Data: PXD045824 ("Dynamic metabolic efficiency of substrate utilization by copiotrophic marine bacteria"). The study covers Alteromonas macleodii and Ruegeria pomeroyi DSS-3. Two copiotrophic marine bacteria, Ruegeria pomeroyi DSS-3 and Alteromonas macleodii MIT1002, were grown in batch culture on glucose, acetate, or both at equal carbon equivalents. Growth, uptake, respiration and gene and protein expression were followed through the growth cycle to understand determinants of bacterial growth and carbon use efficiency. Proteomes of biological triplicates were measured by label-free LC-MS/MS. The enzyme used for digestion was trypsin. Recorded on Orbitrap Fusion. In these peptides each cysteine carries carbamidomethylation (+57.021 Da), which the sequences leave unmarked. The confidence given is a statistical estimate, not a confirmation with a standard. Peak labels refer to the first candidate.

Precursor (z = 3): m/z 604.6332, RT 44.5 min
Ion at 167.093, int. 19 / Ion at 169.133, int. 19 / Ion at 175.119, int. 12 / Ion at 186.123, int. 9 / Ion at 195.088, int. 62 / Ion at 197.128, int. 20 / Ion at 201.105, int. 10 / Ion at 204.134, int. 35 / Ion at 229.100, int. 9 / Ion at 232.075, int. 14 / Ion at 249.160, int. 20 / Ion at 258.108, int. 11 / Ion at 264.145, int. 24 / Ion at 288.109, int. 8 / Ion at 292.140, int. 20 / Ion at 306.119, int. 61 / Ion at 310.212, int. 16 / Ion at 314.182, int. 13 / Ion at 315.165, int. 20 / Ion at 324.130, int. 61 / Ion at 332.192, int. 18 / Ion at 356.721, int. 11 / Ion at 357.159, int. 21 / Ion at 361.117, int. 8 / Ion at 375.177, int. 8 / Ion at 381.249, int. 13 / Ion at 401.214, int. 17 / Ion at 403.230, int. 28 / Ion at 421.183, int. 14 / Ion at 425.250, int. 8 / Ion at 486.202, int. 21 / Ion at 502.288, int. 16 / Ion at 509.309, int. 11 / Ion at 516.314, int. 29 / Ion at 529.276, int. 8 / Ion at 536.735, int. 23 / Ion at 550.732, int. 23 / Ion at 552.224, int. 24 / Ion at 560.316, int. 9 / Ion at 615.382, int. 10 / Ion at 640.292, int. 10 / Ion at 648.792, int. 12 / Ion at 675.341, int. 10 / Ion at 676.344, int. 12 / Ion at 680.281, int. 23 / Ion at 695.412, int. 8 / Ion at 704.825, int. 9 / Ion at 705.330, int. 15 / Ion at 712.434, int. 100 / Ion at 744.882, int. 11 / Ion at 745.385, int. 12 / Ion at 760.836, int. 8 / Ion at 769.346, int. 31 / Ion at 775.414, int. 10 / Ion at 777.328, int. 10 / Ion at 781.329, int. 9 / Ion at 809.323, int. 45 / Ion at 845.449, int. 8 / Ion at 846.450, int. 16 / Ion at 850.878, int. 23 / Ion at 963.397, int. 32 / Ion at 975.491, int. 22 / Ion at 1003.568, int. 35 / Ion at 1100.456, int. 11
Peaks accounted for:
- y2 +GK, 204.134
- y3 +Q, 332.192
- y4 +A, 403.230
- y5 +L, 516.314
- y6 +V, 615.382
- y7 +P, 712.434
- y7++, 356.721
- y8++ +H, 425.250
- y10 +PG, 1003.568
- y10++, 502.288
- y14++, 744.882
- b2 +HG, 195.088
- b3 +E, 324.130
- b4 +P, 421.183
- b5 +M, 552.224
- b6 +Q, 680.281
- b7 +E, 809.323
- b9 +PG, 963.397
- b10 +H, 1100.456
- b10++, 550.732
- b12++ +PV, 648.792
- b13++ +L, 705.330
- y2-H2O, 186.123
- y3-H2O, 314.182
- y3-NH3, 315.165
- y7-NH3, 695.412
- b3-H2O, 306.119
- a2, 167.093
- a7, 781.329
- internal PV-CO, 169.133
- internal PV, 197.128
- internal PM-CO, 201.105
- internal PM, 229.100
- internal QE, 258.108
- internal PGH, 292.140
- internal PVL, 310.212
- internal PMQ, 357.159
- internal PVLA, 381.249
- internal EPMQ, 486.202
- internal PVLAQ, 509.309
- y14++ isotope, 745.385
Peptide: HGEPMQEPGHPVLAQGK, probability 0.99
Calculated mass: 1810.8785 Da; Precursor mass error: -0.4 ppm; Bonds covered: 13 of 16; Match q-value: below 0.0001; Precursor neutral mass: 1810.878 Da; Order not shown by the fragments: H1-G2, P8-G9, G16-K17
Probably co-isolated: ACEAVDQGLSR/2 at m/z 603.28, with y1 175.119, b2 232.075, b3 361.117, y5 560.316, y6 675.341, y8 845.449